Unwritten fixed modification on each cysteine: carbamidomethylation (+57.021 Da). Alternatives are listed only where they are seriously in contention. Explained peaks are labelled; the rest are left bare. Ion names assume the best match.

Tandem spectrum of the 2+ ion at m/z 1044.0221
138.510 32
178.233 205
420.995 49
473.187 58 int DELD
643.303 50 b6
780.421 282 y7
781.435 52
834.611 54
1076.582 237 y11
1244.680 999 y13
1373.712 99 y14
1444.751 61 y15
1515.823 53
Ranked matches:
1. VDELDAAEPAPGAAPPAPDRK | 90%
Molecular formula: C90H143N25O32
Calculated monoisotopic mass: 2086.0331 Da
Matched intensity: 80%
Backbone bonds with an ion: 5 of 20
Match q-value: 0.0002
Protein: Ubiquitin carboxyl-terminal hydrolase (LOC113501723, A0A7E5WEZ2)
Residues: 722-742
Taxon: Trichoplusia ni
Observed mass: 2086.030 Da

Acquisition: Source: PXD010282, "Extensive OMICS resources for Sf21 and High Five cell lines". Species in the dataset: Spodoptera frugiperda and Trichoplusia ni. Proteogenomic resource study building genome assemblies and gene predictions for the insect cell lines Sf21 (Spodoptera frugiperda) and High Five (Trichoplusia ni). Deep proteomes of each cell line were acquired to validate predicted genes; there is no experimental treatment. Sample conditions: strain: High Five; material: cells; extract: tryptic peptides, high pH reversed-phase prefractionated; method: MaxQuant Andromeda peak list, HCD FTMS. Protease used: trypsin. The software merged each recognised isotope cluster into one peak at charge 1.